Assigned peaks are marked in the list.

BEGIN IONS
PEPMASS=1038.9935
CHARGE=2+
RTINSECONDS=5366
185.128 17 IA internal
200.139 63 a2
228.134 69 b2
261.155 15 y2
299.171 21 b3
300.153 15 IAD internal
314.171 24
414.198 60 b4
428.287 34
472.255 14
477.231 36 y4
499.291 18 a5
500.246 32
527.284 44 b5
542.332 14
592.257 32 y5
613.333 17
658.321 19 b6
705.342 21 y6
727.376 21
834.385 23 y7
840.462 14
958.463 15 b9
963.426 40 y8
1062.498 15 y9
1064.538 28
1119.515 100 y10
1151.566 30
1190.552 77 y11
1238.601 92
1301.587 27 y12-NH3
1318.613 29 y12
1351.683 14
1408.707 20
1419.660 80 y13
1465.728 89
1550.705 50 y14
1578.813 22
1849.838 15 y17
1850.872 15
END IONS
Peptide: NIADLMTQAGVEELDSENK
Probability: 99%
Elemental formula: C85H141N23O35S | Monoisotopic mass: 2075.9681 Da | Explained intensity: 65% | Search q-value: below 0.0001 | Protein's organism: Bos taurus | Measured neutral mass: 2075.972 Da

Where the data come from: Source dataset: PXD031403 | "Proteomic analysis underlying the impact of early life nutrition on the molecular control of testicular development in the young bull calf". The sample material stems from Bos taurus. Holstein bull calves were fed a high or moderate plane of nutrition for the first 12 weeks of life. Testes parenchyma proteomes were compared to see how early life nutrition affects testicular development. Experimental condition: material: testes parenchyma. The digesting enzyme was trypsin. Instrument: Q Exactive (fragmentation by HCD).